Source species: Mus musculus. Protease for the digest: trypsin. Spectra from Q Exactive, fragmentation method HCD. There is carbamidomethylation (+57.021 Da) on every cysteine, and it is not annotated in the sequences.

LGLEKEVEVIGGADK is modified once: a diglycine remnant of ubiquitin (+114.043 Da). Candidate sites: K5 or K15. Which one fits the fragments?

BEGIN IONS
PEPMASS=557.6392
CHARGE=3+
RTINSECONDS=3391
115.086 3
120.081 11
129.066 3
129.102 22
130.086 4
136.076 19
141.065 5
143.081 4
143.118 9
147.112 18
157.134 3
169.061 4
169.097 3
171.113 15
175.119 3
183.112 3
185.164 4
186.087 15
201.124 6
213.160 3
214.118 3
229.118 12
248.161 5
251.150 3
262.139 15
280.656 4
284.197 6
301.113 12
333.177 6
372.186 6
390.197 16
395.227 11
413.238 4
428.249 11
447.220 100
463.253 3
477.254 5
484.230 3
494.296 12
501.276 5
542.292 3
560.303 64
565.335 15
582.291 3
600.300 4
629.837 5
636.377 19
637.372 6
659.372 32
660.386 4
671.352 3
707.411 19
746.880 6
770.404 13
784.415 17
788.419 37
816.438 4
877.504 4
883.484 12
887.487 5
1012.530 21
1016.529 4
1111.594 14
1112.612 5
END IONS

Site: K5. Peptide: LGLEK[+114.0429]EVEVIGGADK. Modification at K5 explains y6 at 560.303, y7 at 659.372 and y8 at 788.419; modification at K15 does not.

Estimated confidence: 99%
Fragment assignments:
129.066 → int GA
129.102 → y1-H2O
130.086 → y1-NH3
143.118 → a2
147.112 → y1
171.113 → b2
185.164 → int VI-CO
186.087 → int GGA
201.124 → int EV-CO
213.160 → int VI
229.118 → int EV
262.139 → y2
280.656 → y6++
284.197 → b3
301.113 → int GGAD
333.177 → y3
372.186 → y4-H2O
390.197 → y4
395.227 → b4-H2O
413.238 → b4
447.220 → y5
542.292 → y6-H2O
560.303 → y6
600.300 → int EK[+114.0429]EV
629.837 → y11++
637.372 → b5-H2O
659.372 → y7
770.404 → y8-H2O
784.415 → b6
788.419 → y8
883.484 → b7
887.487 → y9
1012.530 → b8
1016.529 → y10
1111.594 → b9